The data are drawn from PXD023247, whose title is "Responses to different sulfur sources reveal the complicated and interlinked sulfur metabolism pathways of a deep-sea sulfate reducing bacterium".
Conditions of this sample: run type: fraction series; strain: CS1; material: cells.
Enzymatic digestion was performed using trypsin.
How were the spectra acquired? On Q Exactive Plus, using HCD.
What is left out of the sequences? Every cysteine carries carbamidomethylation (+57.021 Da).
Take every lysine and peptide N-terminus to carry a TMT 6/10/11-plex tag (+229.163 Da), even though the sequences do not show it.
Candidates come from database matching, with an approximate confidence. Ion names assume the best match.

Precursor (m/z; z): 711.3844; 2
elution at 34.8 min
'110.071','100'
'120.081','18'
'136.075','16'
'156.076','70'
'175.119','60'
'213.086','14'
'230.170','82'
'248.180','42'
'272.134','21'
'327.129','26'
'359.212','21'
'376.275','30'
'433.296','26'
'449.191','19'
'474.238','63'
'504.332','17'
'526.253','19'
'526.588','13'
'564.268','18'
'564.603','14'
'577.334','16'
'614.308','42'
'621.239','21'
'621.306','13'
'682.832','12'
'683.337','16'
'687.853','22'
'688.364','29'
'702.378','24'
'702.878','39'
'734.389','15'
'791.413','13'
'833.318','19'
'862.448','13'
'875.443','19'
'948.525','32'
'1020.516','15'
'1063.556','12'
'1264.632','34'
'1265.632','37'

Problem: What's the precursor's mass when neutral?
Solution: 1420.754 Da; that is (m/z − 1.00728) times 2.

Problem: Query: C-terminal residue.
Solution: It is arginine (R).

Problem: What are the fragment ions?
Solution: 120.081 is imm. F, 175.119 is y(1), 230.170 is intact tag, 272.134 is y(2)-NH3, 359.212 is b(1), 474.238 is b(2), 621.306 is b(3), 702.378 is precursor-H2O^2, 702.878 is precursor-H2O^2 13C, 734.389 is b(4), 791.413 is b(5), 862.448 is b(6), 948.525 is y(9), 1020.516 is b(8), 1063.556 is y(10)

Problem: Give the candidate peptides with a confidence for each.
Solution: EDFLGAASINR (99%)

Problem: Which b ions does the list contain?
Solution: b1, b2, b3, b4, b5, b6 and b8.

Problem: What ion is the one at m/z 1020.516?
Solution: The signal at m/z 1020.516 corresponds to b(8), namely the first 8 residues (EDFLGAAS), charge 1+.